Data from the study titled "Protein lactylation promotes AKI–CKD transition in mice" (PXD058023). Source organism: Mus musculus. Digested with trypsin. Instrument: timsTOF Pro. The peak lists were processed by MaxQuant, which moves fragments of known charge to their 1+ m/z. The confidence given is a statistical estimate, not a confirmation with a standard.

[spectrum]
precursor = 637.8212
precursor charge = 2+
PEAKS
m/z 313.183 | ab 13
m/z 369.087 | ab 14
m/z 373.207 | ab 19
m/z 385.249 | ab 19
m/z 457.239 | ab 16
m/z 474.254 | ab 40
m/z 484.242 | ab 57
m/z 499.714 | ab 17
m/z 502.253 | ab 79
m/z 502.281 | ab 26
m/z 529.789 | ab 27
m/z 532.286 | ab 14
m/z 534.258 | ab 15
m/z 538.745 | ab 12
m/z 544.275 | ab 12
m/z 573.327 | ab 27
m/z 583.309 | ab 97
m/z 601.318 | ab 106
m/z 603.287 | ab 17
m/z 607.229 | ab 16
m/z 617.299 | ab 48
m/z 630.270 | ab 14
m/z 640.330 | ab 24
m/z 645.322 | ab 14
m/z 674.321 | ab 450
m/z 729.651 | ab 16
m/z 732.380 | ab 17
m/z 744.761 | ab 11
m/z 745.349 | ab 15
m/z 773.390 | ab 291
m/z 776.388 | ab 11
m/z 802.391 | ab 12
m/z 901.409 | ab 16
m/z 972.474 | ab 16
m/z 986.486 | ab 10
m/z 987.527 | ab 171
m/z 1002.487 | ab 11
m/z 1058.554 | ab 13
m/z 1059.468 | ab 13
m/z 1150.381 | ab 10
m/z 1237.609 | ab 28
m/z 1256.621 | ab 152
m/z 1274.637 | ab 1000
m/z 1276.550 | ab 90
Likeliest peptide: ESAK[+86.0368]VGDQAQR
Confidence in the match: 90%
Close rivals: none close
PTMs: hydroxyisobutyrylation on K4; Chemical formula: C51H87N17O21; Calculated mass: 1273.6262 Da; Precursor mass error: +1.3 ppm; Explained intensity: 81%; Cleavages seen: 8 of 10; Measured neutral mass: 1273.628 Da; Residues whose order the peaks leave open: E1-S2, Q10-R11
Matched peaks: 502.281 y(4), 617.299 y(5), 674.321 y(6), 773.390 y(7), 987.527 y(8), 1058.554 y(9), 529.789 y(9)++, 502.253 b(4), 601.318 b(5), 901.409 b(8), 972.474 b(9), 484.242 b(4)-H2O, 583.309 b(5)-H2O, 640.330 b(6)-H2O, 474.254 a(4), 573.327 a(5), 1274.637 precursor, 373.207 int(SAK[+86.0368])